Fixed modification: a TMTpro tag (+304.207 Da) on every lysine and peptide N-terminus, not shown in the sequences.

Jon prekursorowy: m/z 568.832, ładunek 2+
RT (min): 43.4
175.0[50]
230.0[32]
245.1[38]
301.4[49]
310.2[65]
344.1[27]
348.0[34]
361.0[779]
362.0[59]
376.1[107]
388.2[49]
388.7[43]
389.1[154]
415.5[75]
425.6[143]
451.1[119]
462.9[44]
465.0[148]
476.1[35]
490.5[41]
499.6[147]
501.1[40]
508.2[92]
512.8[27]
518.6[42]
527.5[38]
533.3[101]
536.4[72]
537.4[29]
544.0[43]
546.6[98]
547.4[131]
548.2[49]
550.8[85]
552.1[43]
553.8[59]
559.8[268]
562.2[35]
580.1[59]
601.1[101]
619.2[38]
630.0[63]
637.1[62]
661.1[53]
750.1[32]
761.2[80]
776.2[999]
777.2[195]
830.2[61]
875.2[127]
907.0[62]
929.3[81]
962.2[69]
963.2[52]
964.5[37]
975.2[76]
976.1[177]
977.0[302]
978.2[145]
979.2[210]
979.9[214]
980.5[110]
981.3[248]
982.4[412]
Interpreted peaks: 776.2 = b(5); 361.0 = y(3); 559.8 = prec-18^2; 777.2 = b(5) iso1; 875.2 = b(6); 376.1 = b(1); 761.2 = y(7); 362.0 = y(3) iso1; 661.1 = b(4); 175.0 = y(1); 476.1 = y(4); 562.2 = b(3); 348.0 = a(1); 344.1 = y(3)-17
Assignment: ASVVDVSR
Chance of being right: 0.98
Modifications: only the fixed ones | Molecular formula: C42[13C]7H86N12[15N]2O16 | Monoisotopic mass: 1135.6522 Da | Matched intensity: 38% | Cleavages seen: 6 of 7 | Residues the ladder does not order: S2-V3

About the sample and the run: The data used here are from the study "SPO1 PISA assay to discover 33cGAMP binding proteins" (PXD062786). Source organism: Bacillus phage SPO1. Conditions of this sample: material: phage-infected cell lysate; extract: soluble protein after heat treatment (PISA); multiplexed conditions: buffer control, 3′3′-cGAMP 200 µM, 3′3′-cGG 200 µM; heat gradient 48–58 °C. Proteins were proteolysed with trypsin. Fragmentation was carried out by CID, with Orbitrap Eclipse as the instrument. MS2 resolution: low (0.5 m/z tolerance).